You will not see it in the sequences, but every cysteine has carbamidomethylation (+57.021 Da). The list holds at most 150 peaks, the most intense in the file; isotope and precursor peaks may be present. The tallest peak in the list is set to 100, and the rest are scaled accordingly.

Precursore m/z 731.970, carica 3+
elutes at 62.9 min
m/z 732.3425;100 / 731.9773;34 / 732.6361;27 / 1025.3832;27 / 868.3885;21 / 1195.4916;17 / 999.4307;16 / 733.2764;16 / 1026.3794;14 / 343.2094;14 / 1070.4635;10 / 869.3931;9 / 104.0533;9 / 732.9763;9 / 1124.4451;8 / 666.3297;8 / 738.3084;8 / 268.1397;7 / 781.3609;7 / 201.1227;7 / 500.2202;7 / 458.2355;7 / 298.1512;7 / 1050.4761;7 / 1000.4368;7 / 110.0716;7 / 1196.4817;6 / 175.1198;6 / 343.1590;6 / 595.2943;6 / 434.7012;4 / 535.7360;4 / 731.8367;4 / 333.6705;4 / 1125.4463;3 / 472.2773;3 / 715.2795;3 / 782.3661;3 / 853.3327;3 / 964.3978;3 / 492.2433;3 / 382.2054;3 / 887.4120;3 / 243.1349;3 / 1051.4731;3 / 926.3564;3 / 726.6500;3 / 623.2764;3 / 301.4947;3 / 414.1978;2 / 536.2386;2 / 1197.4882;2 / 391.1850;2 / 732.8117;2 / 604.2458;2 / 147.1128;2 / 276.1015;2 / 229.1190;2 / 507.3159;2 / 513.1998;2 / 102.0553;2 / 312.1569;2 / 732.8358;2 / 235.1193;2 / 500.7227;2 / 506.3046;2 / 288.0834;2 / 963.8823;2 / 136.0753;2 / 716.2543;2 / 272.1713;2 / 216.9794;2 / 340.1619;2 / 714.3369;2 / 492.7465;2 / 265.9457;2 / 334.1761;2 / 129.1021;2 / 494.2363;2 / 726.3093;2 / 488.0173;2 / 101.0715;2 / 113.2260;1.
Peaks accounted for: 175.1198 y1 +R, 272.1713 y2 +P, 343.2094 y3 +A, 458.2355 y4 +D, 595.2943 y5 +H, 298.1512 y5++, 666.3297 y6 +A, 333.6705 y6++, 781.3609 y7 +D, 391.1850 y7++, 868.3885 y8 +S, 434.7012 y8++, 999.4307 y9 +M, 500.2202 y9++, 1070.4635 y10 +A, 535.7360 y10++, 963.8823 y18++, 268.1397 b2 +[Gln->pyro-Glu]-QR, 494.2363 b4 +PE, 623.2764 b5 +E, 738.3084 b6 +D, 853.3327 b7 +D, 1025.3832 b9 +GD, 513.1998 b9++, 1124.4451 b10 +V, 1195.4916 b11 +A, 926.3564 b17++, 726.3093 precursor-NH3+++, 731.9773 precursor+++, 288.0834 DDG internal, 343.1590 GDVA internal, 101.0715 Imm-Q, 102.0553 Imm-E, 104.0533 Imm-M, 110.0716 Imm-H, 500.7227 y9++ M+1, 536.2386 y10++ M+1, 726.6500 precursor-NH3+++ M+1, 782.3661 y7 M+1, 869.3931 y8 M+1, 1000.4368 y9 M+1, 1026.3794 b9 M+1, 1125.4463 b10 M+1
Proposed sequence: [Gln->pyro-Glu]-QRPEEDDGDVAMSDAHDAPR
Confidence in the match: 90%
Mods: cyclisation to pyroglutamate on the N-terminus
Elemental formula: C87H132N28O37S
Theoretical neutral mass: 2192.9029 Da
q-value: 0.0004
Species: Gallus gallus
Measured neutral mass: 2192.888 Da

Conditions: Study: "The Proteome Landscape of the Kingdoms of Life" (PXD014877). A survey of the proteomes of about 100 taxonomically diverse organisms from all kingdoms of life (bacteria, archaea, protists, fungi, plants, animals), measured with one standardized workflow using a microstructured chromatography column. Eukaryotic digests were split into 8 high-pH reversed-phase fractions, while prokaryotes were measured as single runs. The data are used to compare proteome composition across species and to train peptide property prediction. Recorded for this sample: organism: Gallus gallus; fraction: high-pH fraction 7. Protease for the digest: trypsin. Mass spectrometer: Q Exactive. Fragmentation method: HCD.